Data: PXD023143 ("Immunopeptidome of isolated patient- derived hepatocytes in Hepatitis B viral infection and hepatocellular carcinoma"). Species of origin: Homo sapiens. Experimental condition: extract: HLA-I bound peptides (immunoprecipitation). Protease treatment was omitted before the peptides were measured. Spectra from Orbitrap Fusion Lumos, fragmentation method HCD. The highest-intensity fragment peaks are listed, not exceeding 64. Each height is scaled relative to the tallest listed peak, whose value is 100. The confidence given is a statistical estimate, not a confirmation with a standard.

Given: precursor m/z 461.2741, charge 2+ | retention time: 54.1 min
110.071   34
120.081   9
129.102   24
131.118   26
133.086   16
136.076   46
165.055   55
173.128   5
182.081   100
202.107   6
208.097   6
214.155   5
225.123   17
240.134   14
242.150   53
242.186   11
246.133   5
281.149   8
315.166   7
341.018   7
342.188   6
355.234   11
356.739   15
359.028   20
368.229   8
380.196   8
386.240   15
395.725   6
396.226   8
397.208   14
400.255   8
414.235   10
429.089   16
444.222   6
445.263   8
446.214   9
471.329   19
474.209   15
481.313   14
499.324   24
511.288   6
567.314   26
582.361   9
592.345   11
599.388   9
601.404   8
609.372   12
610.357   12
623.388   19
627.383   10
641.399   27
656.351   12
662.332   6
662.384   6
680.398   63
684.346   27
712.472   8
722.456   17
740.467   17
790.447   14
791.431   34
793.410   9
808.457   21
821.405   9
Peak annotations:
182.08  y1 +Y
281.15  y2 +V
567.31  y5 +KGT
680.40  y6 +L
808.46  y7 +Q
242.15  b2 +IQ
355.23  b3 +L
641.40  b6 +KGT
740.47  b7 +V
662.38  y6-H2O
790.45  y7-H2O
791.43  y7-NH3
395.73  y7-H2O++
225.12  b2-NH3
623.39  b6-H2O
722.46  b7-H2O
214.16  a2
712.47  a7
242.19  internal LK
386.24  internal KGTV
400.26  internal LKGT
136.08  Y immonium
Ranking:
1. IQLKGTVY (firm)
Molecular formula: C43H72N10O12
Precursor mass error: +0.6 ppm
Intensity explained: 49%
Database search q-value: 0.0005
Protein: Complement C5 (C5, P01031)
Position in protein: 839-846
Precursor neutral mass: 920.534 Da
Residues the ladder does not order: K4-T6